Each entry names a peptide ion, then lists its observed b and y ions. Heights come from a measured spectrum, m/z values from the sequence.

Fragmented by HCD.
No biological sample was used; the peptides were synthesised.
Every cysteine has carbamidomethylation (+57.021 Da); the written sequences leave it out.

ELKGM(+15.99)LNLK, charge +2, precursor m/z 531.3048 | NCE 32
> 147.113(5498) "y1"
> 243.134(1100) "b2"
> 260.197(2400) "y2"
> 371.229(200) "b3"
> 374.240(1500) "y3"
> 410.241(10000) "y7++"
> 428.250(200) "b4"
> 466.784(4099) "y8++"
> 487.324(1400) "y4"
> 575.286(300) "b5"
> 634.359(600) "y5"
> 688.370(300) "b6"
> 691.381(9199) "y6"
> 802.413(700) "b7"
> 819.476(3701) "y7"
> 915.497(500) "b8"

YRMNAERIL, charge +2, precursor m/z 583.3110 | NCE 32
> 320.172(1666) "b2"
> 401.287(1666) "y3"
> 461.222(10000) "b7++"
> 636.292(1666) "b5"
> 715.410(3333) "y6"
> 765.335(3333) "b6"
> 846.450(8335) "y7"

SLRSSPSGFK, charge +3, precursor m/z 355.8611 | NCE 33
> 147.113(10000) "y1"
> 179.116(400) "b3++"
> 201.123(1100) "b2"
> 222.632(200) "b4++"
> 266.148(200) "b5++"
> 268.147(1700) "y5++"
> 294.181(3701) "y2"
> 314.674(300) "b6++"
> 351.203(3799) "y3"
> 357.224(3301) "b3"
> 433.230(1100) "y8++"
> 438.235(8501) "y4"
> 444.257(2400) "b4"
> 489.772(700) "y9++"
> 531.289(8999) "b5"
> 535.287(2900) "y5"
> 628.341(200) "b6"

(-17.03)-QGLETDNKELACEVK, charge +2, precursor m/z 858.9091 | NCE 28
> 147.113(7100) "y1"
> 246.181(8901) "y2"
> 282.145(2800) "b3"
> 375.224(2800) "y3"
> 411.187(5400) "b4"
> 512.235(2100) "b5"
> 535.254(6499) "y4"
> 545.782(3799) "y9++"
> 591.786(1801) "b11++"
> 603.295(1400) "y10++"
> 606.292(6401) "y5"
> 653.819(6802) "y11++"
> 718.340(4199) "y12++"
> 719.376(5698) "y6"
> 848.418(10000) "y7"
> 976.513(1700) "y8"
> 998.443(5898) "b9"
> 1090.556(4299) "y9"
> 1111.527(4199) "b10"
> 1182.564(2300) "b11"
> 1205.583(4700) "y10"
> 1306.631(2900) "y11"
> 1471.637(2500) "b13"